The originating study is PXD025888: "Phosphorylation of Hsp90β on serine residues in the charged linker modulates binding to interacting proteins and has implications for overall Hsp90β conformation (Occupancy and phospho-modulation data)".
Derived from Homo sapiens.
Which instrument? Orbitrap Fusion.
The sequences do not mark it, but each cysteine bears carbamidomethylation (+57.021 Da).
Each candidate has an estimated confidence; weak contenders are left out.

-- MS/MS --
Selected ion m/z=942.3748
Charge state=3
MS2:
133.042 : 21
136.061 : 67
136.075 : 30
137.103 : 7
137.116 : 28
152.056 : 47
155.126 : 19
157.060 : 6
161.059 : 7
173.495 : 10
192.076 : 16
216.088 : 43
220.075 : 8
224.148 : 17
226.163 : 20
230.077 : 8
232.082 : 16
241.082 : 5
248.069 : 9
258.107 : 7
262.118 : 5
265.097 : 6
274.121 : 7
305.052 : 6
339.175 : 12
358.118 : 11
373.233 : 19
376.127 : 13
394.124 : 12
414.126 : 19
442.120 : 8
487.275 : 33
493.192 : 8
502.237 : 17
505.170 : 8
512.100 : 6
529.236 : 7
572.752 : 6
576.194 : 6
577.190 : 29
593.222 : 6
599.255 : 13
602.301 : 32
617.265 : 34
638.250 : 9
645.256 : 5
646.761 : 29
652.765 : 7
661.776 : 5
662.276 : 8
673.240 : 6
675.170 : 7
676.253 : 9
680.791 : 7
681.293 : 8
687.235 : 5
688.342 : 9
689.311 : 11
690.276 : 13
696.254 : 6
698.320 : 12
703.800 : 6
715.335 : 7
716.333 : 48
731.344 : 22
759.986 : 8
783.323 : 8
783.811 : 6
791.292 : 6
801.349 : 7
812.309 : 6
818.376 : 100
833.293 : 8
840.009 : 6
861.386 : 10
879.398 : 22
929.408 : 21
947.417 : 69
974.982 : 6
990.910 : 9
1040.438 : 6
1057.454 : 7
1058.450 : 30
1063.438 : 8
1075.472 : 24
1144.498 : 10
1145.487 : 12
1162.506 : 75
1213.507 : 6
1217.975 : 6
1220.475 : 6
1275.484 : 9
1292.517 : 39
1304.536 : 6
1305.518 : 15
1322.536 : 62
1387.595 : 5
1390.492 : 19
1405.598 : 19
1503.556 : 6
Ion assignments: 155.126 y1 +K(+8.01), 226.163 y2 +A, 373.233 y3 +F, 487.275 y4 +N, 602.301 y5 +D, 731.344 y6 +E, 818.376 y7 +S, 947.417 y8 +E, 1075.472 y9 +Q, 1162.506 y10 +S, 1322.536 y11 +C, 661.776 y11^2+, 224.148 b2 +SK(+8.01), 339.175 b3 +D, 502.237 b4 +Y, 617.265 b5 +D, 716.333 b6 +V, 879.398 b7 +Y, 1390.492 b11, 137.116 y1-H2O, 801.349 y7-NH3, 929.408 y8-H2O, 1057.454 y9-H2O, 1058.450 y9-NH3, 529.236 y9-H2O^2+, 1144.498 y10-H2O, 1145.487 y10-NH3, 572.752 y10-H2O^2+, 1304.536 y11-H2O, 1305.518 y11-NH3, 652.765 y11-H2O^2+, 599.255 b5-H2O, 698.320 b6-H2O, 861.386 b7-H2O, 1063.438 b9-H3PO4, 1292.517 b11-H3PO4, 646.761 b11-H3PO4^2+, 687.235 b11-NH3^2+, 1405.598 b12-H3PO4, 783.323 b13-H3PO4^2+, 688.342 a6, 220.075 int. CS-CO, 230.077 int. DN, 248.069 int. CS, 258.107 int. QE, 262.118 int. NF, 274.121 int. IC, 358.118 int. CSQ-H2O, 376.127 int. CSQ, 394.124 int. DYD, 493.192 int. DYDV, 505.170 int. CSQE, 512.100 int. S(+79.97)DND, 133.042 imm. C(cam), 136.075 imm. Y, 662.276 y11^2+ isotope
Candidate: SK(+8.01)DYDVYS(+79.97)DNDICSQESEDNFAK(+8.01)
Posterior probability: 99%
PTMs: a heavy SILAC label on K2, phosphorylation on S8 and a heavy SILAC label on K23
Chemical formula: C101[13C]12H166N25[15N]4O51PS
Calculated mass: 2824.1030 Da
Error: -0.1 ppm
Share of listed intensity explained: 69%
Protein: Zinc finger CCCH domain-containing protein 8 (ZC3H8, Q8N5P1)
Protein's organism: Homo sapiens
Neutral mass: 2824.103 Da
Order not shown by the fragments: S1-K2, S8-D11